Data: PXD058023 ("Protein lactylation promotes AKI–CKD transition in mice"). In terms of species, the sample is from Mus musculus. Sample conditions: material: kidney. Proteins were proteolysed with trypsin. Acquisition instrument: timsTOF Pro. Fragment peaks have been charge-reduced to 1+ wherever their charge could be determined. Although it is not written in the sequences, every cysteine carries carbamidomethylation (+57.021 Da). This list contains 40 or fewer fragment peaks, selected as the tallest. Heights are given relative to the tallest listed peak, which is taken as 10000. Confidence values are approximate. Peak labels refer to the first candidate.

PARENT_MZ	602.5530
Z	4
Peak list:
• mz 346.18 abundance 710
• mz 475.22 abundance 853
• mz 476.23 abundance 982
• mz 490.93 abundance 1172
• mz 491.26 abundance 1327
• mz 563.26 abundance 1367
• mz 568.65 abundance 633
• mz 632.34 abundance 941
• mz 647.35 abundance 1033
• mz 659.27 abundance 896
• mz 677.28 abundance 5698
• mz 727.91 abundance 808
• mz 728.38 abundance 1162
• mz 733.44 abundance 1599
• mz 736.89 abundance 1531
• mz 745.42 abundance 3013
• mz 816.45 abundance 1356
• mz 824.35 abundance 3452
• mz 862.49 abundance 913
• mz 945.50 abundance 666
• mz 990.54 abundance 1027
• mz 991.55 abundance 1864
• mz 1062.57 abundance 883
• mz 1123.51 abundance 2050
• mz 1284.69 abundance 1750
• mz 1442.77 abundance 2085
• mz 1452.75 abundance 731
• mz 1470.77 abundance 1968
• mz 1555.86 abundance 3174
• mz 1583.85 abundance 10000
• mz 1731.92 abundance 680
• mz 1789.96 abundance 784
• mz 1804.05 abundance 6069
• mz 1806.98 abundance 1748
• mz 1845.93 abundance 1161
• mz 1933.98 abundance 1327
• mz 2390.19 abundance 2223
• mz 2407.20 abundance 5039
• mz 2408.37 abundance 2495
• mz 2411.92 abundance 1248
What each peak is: 346.18 is y3; 475.22 is y4; 677.28 is y6; 824.35 is y7; 1123.51 is y9; 1284.69 is b11; 1470.77 is b12; 490.93 is b12(3+); 1583.85 is b13; 1845.93 is b15; 659.27 is y6-H2O; 1452.75 is b12-H2O; 1442.77 is a12; 1555.86 is a13; 2407.20 is prec
Sequences that fit:
- KPLLLHQGHMEWLFDSEGNR, 90%
PTMs: none; Elemental formula: C108H163N31O30S; Error: -3.1 ppm; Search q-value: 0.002; Protein: Alanine--glyoxylate aminotransferase 2, mitochondrial (Agxt2, Q3UEG6); Protein positions: 83-102; Protein's organism: Mus musculus; Precursor neutral mass: 2406.183 Da; Stretches of unproven order: K1-E11, G18-R20